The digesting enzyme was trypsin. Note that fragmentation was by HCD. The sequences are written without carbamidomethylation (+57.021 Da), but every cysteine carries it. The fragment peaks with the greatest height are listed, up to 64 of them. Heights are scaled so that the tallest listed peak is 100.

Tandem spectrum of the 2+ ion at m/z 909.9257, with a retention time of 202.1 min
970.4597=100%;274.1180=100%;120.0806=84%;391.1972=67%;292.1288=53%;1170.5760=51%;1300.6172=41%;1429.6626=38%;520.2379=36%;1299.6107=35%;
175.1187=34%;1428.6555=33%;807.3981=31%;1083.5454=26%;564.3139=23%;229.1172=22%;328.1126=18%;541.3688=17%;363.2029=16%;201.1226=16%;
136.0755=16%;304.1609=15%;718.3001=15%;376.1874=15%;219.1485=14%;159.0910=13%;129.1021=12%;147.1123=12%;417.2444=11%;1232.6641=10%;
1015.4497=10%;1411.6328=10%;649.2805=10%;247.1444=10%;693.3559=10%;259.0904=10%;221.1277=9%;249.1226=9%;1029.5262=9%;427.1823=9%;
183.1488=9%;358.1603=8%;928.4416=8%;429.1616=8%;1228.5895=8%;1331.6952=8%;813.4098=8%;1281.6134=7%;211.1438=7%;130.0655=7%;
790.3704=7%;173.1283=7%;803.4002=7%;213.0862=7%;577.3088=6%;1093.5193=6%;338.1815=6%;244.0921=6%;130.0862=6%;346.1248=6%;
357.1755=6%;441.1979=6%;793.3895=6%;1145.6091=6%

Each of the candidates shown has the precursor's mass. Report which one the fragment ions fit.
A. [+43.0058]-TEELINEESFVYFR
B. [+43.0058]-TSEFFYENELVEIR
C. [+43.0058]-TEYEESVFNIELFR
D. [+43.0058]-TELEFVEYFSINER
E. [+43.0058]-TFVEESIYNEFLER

Candidate E. The number of matched b and y ions is 1 for A, 2 for B, 2 for C, 3 for D and 15 for E.

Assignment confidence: 0.99
Ion assignments: 120.0806 = Imm-F; 136.0755 = Imm-Y; 173.1283 = SI-CO internal; 175.1187 = y1; 201.1226 = SI internal; 219.1485 = FV-CO internal; 229.1172 = VE internal; 244.0921 = NE internal; 247.1444 = FV internal; 259.0904 = EE internal; 274.1180 = b2-H2O; 292.1288 = b2; 304.1609 = y2; 328.1126 = EES-H2O internal; 346.1248 = EES internal; 358.1603 = VEE internal; 363.2029 = a3; 376.1874 = FVE internal; 391.1972 = b3; 417.2444 = y3; 520.2379 = b4; 564.3139 = y4; 649.2805 = b5; 693.3559 = y5; 718.3001 = b6-H2O; 790.3704 = y6-NH3; 807.3981 = y6; 970.4597 = y7; 1083.5454 = y8; 1170.5760 = y9; 1281.6134 = y10-H2O; 1299.6107 = y10; 1300.6172 = y10+i; 1411.6328 = y11-NH3; 1428.6555 = y11; 1429.6626 = y11+i